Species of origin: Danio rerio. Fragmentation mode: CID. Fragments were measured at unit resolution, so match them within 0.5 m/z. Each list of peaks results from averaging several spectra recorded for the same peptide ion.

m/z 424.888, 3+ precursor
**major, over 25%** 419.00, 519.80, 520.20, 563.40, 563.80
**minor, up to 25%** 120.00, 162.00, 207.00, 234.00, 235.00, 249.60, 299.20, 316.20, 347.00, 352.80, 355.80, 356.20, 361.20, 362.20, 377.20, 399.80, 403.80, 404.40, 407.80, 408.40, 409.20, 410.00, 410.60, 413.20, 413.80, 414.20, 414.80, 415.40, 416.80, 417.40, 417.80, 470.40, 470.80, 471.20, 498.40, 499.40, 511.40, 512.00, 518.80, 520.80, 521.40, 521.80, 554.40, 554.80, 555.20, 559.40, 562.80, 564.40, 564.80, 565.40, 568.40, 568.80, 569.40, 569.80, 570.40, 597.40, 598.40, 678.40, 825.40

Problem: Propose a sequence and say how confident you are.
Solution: FSVNDLVHWR
Posterior probability: 99%

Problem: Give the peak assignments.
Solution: y2 361.20, y3 498.40, y4 597.40, y5 2+ 355.80, y6 825.40, y6 2+ 413.20, y7 2+ 470.40, y8 2+ 519.80, b2 235.00, b3-H2O 316.20, a2 207.00, y9 2+ or b5 563.40, p-H2O 3+ 419.00, y2 iso1 362.20, y3 iso1 499.40

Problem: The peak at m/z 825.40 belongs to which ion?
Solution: Peak at m/z 825.40, assigned y6: the last 6 residues (DLVHWR), charge 1+.